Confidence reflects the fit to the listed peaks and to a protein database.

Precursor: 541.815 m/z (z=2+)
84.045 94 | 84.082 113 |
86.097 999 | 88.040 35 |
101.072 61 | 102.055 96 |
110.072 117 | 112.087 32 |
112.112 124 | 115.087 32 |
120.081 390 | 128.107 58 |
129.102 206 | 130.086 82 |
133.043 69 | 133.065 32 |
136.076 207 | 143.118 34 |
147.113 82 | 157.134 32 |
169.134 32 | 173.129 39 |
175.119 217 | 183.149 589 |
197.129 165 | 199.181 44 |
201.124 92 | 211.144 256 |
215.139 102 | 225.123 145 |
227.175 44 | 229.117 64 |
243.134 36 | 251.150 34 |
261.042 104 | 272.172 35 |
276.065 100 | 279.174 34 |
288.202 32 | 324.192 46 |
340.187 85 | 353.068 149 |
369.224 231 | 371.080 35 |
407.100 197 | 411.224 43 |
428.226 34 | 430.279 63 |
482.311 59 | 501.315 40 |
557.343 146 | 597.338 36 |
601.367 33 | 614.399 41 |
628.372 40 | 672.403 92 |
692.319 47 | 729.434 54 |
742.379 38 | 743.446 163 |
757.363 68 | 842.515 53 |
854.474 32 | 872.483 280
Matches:
1. [+26.0157]-ALEAELAALR	medium, 80%
Measured neutral mass: 1081.615 Da
Fragment annotation: y1 = 175.119, y2 = 288.202, y4 = 430.279, y6 = 672.403, y7 = 743.446, y8 = 872.483, b2 = 211.144, b3 = 340.187, b4 = 411.224, y8-H2O = 854.474, a2 = 183.149, internal LE-CO = 215.139, internal LE-H2O = 225.123, internal LE = 243.134, immonium E-H2O = 84.045, immonium L/I = 86.097, immonium E = 102.055, immonium R-NH3 = 112.087

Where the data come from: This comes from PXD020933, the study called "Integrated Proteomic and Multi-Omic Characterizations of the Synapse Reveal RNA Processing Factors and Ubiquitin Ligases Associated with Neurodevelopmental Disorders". The study covers Homo sapiens and Mus musculus. Conditions of this sample: strain: hiPSC-derived induced neurons; material: induced neurons; time: 3 weeks; extract: postsynaptic density fraction. Digestion of the proteins employed trypsin. Fragmentation by HCD; spectra measured on Q Exactive.